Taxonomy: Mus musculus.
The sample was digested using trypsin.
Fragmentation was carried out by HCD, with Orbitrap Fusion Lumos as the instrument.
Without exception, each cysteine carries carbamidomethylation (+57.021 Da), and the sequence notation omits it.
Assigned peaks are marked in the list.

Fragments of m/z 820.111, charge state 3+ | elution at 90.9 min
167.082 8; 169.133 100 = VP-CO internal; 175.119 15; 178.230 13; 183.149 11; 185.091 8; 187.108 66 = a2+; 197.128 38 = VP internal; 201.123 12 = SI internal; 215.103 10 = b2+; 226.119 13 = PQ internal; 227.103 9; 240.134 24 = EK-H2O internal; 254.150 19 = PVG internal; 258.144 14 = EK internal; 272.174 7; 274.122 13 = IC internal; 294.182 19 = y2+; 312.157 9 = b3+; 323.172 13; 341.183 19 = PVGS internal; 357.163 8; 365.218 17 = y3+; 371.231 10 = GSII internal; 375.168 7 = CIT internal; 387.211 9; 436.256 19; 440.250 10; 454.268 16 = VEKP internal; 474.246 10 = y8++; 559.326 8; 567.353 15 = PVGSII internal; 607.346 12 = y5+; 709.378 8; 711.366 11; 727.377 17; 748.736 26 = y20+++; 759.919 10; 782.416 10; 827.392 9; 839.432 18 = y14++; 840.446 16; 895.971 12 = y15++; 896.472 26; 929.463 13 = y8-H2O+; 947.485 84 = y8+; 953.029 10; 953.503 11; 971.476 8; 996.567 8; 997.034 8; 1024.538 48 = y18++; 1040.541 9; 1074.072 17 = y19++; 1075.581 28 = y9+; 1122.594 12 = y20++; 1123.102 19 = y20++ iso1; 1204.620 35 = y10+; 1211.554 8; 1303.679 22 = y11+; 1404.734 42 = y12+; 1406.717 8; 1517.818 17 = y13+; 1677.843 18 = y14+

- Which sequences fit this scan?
  DVPVGSIICITVEKPQDIEAFK (0.90)